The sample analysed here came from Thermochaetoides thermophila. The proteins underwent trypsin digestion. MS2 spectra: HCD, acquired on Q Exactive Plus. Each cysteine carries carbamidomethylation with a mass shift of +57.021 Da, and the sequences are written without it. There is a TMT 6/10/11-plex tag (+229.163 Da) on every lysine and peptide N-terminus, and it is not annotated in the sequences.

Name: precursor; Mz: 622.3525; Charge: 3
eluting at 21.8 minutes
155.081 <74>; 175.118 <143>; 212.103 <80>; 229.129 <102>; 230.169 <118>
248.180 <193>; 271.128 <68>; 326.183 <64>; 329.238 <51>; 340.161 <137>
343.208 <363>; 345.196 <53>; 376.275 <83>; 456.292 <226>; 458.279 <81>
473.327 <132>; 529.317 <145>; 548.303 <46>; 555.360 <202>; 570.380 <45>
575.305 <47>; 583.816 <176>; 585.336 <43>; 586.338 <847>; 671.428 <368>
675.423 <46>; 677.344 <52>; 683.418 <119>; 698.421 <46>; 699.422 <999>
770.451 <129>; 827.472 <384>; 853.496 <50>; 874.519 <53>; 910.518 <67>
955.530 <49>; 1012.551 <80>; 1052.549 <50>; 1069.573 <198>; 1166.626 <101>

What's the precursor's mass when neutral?
1864.036 Da, the result of (m/z minus 1.00728) times 3.

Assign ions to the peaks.
155.081 internal PG | 175.118 y1 | 212.103 internal PGG | 229.129 y2-NH3 | 230.169 cleaved tag | 326.183 y3-NH3 | 340.161 internal PGGQ | 343.208 y3 | 345.196 b1 | 456.292 y4 | 458.279 b2 | 529.317 b3 | 555.360 y5 | 575.305 y12-NH3^2+ | 583.816 y12^2+ | 586.338 b4 | 671.428 a5 | 683.418 y6 | 699.422 b5 | 770.451 y7 | 827.472 y8 | 853.496 b7 | 910.518 b8 | 955.530 y9 | 1012.551 y10 | 1052.549 y11-NH3 | 1069.573 y11 | 1166.626 y12

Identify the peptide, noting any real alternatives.
DLAGLPGGQGSQVLPAR (0.99)

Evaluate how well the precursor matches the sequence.
The theoretical value, m/z 622.3529, yields a relative error of -0.7 ppm.

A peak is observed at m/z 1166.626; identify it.
The ion y12 gives the peak at m/z 1166.626; it corresponds to the last 12 residues (PGGQGSQVLPAR), charge 1+.

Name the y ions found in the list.
y1, y3, y4, y5, y6, y7, y8, y9, y10, y11 and y12.